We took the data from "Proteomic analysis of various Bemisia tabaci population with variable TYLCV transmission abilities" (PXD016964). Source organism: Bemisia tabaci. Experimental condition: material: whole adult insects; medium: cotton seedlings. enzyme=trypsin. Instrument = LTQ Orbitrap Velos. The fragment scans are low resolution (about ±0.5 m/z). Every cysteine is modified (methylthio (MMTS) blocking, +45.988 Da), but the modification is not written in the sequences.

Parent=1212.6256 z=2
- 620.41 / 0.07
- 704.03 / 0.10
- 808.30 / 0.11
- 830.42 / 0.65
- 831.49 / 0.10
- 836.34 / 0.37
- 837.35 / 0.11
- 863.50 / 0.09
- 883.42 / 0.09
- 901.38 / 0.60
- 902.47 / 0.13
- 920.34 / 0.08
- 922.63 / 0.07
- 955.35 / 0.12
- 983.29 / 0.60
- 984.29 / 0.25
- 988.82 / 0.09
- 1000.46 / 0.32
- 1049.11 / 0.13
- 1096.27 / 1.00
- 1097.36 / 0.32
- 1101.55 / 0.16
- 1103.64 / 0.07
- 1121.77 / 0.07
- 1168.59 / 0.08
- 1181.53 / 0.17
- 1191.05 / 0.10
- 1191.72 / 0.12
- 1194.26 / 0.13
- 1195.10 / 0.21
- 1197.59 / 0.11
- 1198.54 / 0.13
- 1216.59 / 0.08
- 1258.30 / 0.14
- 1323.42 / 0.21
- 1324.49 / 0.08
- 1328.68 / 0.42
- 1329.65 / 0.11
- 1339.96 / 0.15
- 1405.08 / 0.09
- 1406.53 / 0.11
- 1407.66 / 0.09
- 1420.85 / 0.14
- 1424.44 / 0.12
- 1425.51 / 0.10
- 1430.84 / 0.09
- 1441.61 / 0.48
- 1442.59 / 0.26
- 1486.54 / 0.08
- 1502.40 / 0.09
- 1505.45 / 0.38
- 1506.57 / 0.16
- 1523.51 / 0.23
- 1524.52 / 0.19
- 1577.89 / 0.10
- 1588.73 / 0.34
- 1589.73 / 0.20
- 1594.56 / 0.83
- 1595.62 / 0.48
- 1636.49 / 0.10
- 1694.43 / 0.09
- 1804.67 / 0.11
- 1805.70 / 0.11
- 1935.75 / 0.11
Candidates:
1) [Gln->pyro-Glu]-QTDLEDHFLINTIAPIMLTQK, probability 0.90
Mods: cyclisation to pyroglutamate on the N-terminus; Molecular formula: C109H174N26O34S; Intensity explained: 32%; Cleavages seen: 5 of 20; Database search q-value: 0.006; From protein: C-factor (BEMITA_LOCUS12832, A0A9P0ANV5); Location: 104-124; Protein's organism: Bemisia tabaci; Observed mass: 2423.237 Da; Residues the ladder does not order: Q1-D3, L4-I13, P15-I16, L18-K21
Peaks accounted for: y5 620.41 | y7 830.42 | y8 901.38 | y18^2+ 1049.11 | b13 1523.51 | b14 1594.56 | b16 1804.67 | b17 1935.75 | y8-H2O 883.42 | b13-H2O 1505.45 | y7 isotope 831.49 | y8 isotope 902.47 | b13 isotope 1524.52 | b14 isotope 1595.62 | b16 isotope 1805.70